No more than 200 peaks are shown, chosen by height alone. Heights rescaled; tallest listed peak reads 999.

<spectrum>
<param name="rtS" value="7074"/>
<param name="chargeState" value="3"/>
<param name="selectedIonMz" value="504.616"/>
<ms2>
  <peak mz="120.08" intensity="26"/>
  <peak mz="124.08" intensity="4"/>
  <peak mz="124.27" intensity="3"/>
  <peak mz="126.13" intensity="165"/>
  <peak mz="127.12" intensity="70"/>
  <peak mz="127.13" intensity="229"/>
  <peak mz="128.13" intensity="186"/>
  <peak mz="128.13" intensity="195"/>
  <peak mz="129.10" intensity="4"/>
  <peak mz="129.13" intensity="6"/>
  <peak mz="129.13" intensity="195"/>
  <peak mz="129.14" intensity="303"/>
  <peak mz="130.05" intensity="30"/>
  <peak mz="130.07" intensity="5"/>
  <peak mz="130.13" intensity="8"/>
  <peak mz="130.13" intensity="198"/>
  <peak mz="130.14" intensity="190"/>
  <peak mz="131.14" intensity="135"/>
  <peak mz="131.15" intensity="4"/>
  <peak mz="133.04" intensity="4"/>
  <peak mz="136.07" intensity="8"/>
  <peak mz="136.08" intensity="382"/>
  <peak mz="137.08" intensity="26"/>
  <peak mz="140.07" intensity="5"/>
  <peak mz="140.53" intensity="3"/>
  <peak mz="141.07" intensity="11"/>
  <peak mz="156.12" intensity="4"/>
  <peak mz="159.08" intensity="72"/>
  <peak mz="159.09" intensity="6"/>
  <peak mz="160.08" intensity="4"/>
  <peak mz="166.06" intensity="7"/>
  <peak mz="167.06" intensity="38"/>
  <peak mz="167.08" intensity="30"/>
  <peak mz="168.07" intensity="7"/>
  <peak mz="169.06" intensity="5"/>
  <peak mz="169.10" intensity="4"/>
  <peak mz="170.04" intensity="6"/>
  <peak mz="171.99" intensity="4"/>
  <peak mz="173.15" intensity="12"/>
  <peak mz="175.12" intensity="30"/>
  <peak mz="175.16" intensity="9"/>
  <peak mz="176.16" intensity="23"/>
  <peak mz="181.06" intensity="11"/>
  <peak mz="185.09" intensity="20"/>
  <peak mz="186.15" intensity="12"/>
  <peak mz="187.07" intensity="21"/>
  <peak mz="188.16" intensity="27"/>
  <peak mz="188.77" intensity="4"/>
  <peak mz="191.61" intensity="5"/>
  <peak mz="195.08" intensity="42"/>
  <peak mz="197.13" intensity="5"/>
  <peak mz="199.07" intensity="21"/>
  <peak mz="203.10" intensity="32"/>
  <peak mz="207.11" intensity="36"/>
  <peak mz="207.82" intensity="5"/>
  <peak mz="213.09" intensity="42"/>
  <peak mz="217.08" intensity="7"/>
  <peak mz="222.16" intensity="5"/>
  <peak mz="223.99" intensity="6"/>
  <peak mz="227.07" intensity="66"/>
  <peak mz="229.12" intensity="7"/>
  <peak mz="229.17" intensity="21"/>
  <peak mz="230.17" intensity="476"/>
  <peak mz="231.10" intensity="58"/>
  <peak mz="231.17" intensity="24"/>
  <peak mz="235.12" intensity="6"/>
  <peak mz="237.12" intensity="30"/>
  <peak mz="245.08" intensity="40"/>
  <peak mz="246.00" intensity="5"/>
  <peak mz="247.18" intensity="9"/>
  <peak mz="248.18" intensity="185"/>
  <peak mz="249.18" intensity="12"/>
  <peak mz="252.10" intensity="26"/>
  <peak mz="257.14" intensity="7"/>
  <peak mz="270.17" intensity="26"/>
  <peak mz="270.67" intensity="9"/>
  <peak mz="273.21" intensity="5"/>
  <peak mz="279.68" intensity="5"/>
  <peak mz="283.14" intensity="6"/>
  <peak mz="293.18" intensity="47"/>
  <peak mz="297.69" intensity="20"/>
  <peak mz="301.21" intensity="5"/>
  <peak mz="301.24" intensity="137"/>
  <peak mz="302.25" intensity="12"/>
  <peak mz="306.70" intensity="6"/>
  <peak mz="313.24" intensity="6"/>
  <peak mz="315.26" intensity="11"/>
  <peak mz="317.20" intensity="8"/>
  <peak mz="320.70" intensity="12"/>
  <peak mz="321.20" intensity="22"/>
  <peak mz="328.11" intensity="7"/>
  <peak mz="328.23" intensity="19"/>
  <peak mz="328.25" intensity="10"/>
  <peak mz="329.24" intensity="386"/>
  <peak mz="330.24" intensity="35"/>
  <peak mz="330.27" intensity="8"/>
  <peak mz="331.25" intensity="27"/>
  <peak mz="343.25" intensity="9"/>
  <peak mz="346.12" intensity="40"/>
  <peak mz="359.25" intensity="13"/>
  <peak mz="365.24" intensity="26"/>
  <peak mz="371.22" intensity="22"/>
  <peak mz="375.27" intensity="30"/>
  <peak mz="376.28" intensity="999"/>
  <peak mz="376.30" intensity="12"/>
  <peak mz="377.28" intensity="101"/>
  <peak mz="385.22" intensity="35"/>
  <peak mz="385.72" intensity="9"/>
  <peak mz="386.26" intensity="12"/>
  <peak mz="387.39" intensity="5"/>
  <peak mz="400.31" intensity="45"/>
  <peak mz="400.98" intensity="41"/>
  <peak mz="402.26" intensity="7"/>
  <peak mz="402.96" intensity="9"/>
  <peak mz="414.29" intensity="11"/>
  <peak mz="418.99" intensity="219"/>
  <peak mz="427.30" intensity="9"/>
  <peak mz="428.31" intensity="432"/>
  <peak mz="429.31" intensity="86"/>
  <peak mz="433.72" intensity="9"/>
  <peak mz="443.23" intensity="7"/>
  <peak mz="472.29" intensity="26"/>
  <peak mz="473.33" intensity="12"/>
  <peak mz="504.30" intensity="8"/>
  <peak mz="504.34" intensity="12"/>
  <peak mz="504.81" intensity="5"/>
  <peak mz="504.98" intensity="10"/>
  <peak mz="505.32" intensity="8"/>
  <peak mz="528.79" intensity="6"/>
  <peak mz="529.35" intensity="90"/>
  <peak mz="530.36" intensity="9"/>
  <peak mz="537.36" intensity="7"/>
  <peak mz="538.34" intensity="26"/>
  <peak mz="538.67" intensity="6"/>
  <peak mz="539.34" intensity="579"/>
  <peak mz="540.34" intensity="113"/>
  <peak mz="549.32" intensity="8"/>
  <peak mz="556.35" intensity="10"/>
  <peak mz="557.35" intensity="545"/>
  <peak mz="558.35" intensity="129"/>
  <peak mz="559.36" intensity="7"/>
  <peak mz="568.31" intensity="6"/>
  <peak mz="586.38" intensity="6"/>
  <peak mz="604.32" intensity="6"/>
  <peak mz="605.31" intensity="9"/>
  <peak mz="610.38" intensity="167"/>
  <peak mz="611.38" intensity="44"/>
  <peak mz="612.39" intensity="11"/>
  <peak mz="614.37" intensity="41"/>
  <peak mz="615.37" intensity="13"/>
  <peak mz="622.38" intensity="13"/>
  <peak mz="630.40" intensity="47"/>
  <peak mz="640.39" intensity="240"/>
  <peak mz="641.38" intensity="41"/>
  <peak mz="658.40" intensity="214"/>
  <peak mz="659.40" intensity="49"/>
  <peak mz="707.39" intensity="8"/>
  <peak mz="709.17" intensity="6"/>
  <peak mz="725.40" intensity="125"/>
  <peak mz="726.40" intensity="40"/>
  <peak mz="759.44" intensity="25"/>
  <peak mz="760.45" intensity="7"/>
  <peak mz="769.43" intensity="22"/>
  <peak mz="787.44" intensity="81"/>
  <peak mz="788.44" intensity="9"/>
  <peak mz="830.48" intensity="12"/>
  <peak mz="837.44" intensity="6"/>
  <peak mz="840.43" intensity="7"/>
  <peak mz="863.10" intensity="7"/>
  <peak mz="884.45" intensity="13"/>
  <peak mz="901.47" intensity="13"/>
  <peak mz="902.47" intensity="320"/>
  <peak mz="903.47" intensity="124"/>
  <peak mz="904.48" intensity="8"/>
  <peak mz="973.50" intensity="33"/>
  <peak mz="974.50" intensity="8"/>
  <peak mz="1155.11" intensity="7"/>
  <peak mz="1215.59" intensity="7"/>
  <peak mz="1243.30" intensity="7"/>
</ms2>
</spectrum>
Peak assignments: 376.28 = y_1 +K[TMT6plex], 539.34 = y_2 +Y, 270.17 = y_2++, 610.38 = y_3 +A, 725.40 = y_4 +D, 329.24 = b_1 +[TMT6plex]-V, 428.31 = b_2 +V, 557.35 = b_3 +E, 658.40 = b_4 +T, 787.44 = b_5 +E, 902.47 = b_6 +D, 973.50 = b_7 +A, 359.25 = y_1-NH3, 707.39 = y_4-H2O, 640.39 = b_4-H2O, 769.43 = b_5-H2O, 884.45 = b_6-H2O, 301.24 = a_1, 400.31 = a_2, 529.35 = a_3, 630.40 = a_4, 759.44 = a_5, 159.08 = int. DA-CO, 187.07 = int. DA, 203.10 = int. ET-CO, 213.09 = int. ET-H2O, 217.08 = int. ED-CO, 227.07 = int. ED-H2O, 229.12 = int. VE, 231.10 = int. ET, 245.08 = int. ED, 328.11 = int. TED-H2O, 346.12 = int. TED, 136.08 = imm(Y), 230.17 = whole tag, 126.13 = tag reporter, 127.12 = tag reporter, 127.13 = tag reporter, 128.13 = tag reporter, 128.13 = tag reporter, 129.13 = tag reporter, 129.13 = tag reporter, 129.14 = tag reporter, 130.13 = tag reporter, 130.13 = tag reporter, 130.14 = tag reporter, 131.14 = tag reporter, 131.15 = tag reporter, 137.08 = imm(Y) isotope, 160.08 = int. DA-CO isotope, 231.17 = whole tag isotope, 270.67 = y_2++ isotope, 302.25 = a_1 isotope, 330.24 = b_1 isotope, 377.28 = y_1 isotope, 429.31 = b_2 isotope, 530.36 = a_3 isotope, 540.34 = y_2 isotope, 558.35 = b_3 isotope, 559.36 = b_3 2nd isotope, 611.38 = y_3 isotope, 641.38 = b_4-H2O isotope, 659.40 = b_4 isotope, 726.40 = y_4 isotope, 760.45 = a_5 isotope, 788.44 = b_5 isotope, 903.47 = b_6 isotope, 904.48 = b_6 2nd isotope, 974.50 = b_7 isotope
Suggested sequence: [TMT6plex]-VVETEDAYK[TMT6plex] (secure)
Modifications: a TMT 6/10/11-plex tag on the N-terminus and a TMT 6/10/11-plex tag on K9
Calculated mass: 1510.8285 Da
Backbone bonds with an ion: 8 of 8
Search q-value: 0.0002
From protein: Ras-related protein Rab-35 (RAB35, Q15286)
Residues: 129-137
Taxon: Homo sapiens
Measured neutral mass: 1510.826 Da

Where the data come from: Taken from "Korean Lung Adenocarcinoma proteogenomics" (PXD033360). Material from Homo sapiens was analysed. Sample details: material: lung tissue; clinical group: never-smoker lung adenocarcinoma without EGFR or ALK alteration; extract: tryptic peptides, high-pH reversed-phase fraction, global proteome; fraction: 1. The digesting enzyme was trypsin. Instrument: Q Exactive; fragmentation: HCD.